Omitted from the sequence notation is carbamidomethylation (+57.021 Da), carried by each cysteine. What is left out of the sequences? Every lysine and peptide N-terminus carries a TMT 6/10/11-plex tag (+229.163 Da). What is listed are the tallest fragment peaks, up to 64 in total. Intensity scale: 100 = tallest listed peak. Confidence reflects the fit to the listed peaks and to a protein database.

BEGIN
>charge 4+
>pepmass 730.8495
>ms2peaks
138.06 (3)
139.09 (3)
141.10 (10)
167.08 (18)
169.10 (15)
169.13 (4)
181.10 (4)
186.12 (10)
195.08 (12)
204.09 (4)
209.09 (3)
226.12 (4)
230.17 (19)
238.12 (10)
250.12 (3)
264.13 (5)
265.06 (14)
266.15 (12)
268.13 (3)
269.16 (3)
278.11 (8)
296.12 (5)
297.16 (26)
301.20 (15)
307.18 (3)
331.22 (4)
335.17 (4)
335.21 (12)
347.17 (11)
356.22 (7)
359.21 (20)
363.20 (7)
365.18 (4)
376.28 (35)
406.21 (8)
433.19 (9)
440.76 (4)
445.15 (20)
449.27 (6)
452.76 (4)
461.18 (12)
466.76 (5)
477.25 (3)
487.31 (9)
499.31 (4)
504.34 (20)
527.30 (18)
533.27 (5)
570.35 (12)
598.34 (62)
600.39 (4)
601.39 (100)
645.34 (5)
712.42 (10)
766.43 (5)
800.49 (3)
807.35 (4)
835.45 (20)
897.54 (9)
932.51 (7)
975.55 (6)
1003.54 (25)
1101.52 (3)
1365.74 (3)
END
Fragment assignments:
- 376.28: y1 +K
- 504.34: y2 +Q
- 601.39: y3 +P
- 301.20: y3^2+
- 800.49: y5 +AQ
- 897.54: y6 +P
- 449.27: y6^2+
- 359.21: b1 +E
- 527.30: b3 +PA
- 598.34: b4 +A
- 766.43: b6 +PA
- 1101.52: b9 +S[+79.9663]PA
- 487.31: y2-NH3
- 712.42: y4-NH3
- 440.76: y6-NH3^2+
- 835.45: b7-H3PO4
- 932.51: b8-H3PO4
- 1003.54: b9-H3PO4
- 331.22: a1
- 499.31: a3
- 570.35: a4
- 141.10: internal PA-CO
- 169.10: internal PA
- 226.12: internal QP
- 265.06: internal S[+79.9663]P
- 266.15: internal PAP
- 297.16: internal PAQ
- 461.18: internal PS[+79.9663]PV
- 230.17: tag ion
Top candidate: EPAAPAS[+79.9663]PAPS[+79.9663]PVPS[+79.9663]PTPAQPQK
ID confidence: 0.60
Other candidates: EPAAPAS[+79.9663]PAPS[+79.9663]PVPSPT[+79.9663]PAQPQK 0.20; EPAAPAS[+79.9663]PAPSPVPS[+79.9663]PT[+79.9663]PAQPQK 0.15
Precursor neutral mass: 2919.369 Da

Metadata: The sample was sourced from Mus musculus.